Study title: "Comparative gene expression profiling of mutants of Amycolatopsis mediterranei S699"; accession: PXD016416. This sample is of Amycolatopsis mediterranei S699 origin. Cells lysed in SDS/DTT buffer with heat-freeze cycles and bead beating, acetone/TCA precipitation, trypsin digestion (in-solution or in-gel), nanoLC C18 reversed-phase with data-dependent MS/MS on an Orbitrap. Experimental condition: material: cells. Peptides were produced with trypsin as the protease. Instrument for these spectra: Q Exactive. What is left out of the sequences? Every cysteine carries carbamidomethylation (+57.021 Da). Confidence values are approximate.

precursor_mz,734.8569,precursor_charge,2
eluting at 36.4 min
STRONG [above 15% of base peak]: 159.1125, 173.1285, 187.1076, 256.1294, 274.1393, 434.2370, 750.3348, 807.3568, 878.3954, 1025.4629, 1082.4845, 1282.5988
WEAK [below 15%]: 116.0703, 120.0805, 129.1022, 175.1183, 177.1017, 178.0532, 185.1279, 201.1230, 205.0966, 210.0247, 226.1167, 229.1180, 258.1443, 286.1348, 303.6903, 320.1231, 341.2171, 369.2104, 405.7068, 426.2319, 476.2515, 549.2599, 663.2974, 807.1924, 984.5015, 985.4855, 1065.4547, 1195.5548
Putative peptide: SVSLGFAGSNDTGTR, probability 0.99
Molecular formula: C60H97N19O24
Theoretical neutral mass: 1467.6954 Da
Precursor error: +2.6 ppm
Intensity explained: 86%
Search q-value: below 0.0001
Source protein: ATP-dependent Clp protease ATP-binding subunit ClpC (RAM_44790, A0A9R0P745)
Protein's organism: Amycolatopsis mediterranei
Neutral mass: 1467.699 Da
What each peak is: 120.0805 -> F immonium, 159.1125 -> a2, 173.1285 -> internal-SL-CO, 175.1183 -> y1, 177.1017 -> internal-GF-CO, 187.1076 -> b2, 201.1230 -> internal-SL, 205.0966 -> internal-GF, 256.1294 -> b3-H2O, 258.1443 -> internal-SLG, 274.1393 -> b3, 369.2104 -> b4-H2O, 426.2319 -> b5-H2O, 434.2370 -> y4, 549.2599 -> y5, 663.2974 -> y6, 750.3348 -> y7, 807.3568 -> y8, 878.3954 -> y9, 1025.4629 -> y10, 1065.4547 -> y11-NH3, 1082.4845 -> y11, 1282.5988 -> y13